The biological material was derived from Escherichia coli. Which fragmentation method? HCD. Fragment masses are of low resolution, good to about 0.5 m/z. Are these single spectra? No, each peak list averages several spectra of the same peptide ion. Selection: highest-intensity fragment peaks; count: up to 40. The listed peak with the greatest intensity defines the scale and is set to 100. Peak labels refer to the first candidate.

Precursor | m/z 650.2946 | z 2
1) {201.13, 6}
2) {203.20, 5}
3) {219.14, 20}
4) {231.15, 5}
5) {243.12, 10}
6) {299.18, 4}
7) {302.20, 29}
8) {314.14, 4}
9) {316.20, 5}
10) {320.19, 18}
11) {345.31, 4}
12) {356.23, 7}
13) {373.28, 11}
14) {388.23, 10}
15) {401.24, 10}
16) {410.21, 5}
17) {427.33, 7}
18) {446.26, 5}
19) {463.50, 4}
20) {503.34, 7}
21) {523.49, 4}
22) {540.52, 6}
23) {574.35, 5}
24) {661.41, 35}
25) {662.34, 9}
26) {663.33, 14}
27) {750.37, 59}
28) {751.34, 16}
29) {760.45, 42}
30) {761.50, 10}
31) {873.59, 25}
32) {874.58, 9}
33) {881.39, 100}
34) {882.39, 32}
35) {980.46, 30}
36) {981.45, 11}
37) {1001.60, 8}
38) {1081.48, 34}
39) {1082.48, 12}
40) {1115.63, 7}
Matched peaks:
201.13 b2-H2O
219.14 b2
302.20 b3-H2O
320.19 b3
388.23 y3
401.24 b4-H2O
503.34 y4
663.33 y5
750.37 y6
751.34 y6 isotope
881.39 y7
882.39 y7 isotope
980.46 y8
981.45 y8 isotope
1081.48 y9
1082.48 y9 isotope
Possible sequences:
1. AFTVMSC(cam)DNVR: 99%
Modified residues: carbamidomethylation on C7; Share of listed intensity explained: 63%; Bonds covered: 7 of 10; Protein: D-mannonate oxidoreductase (uxuB, P39160)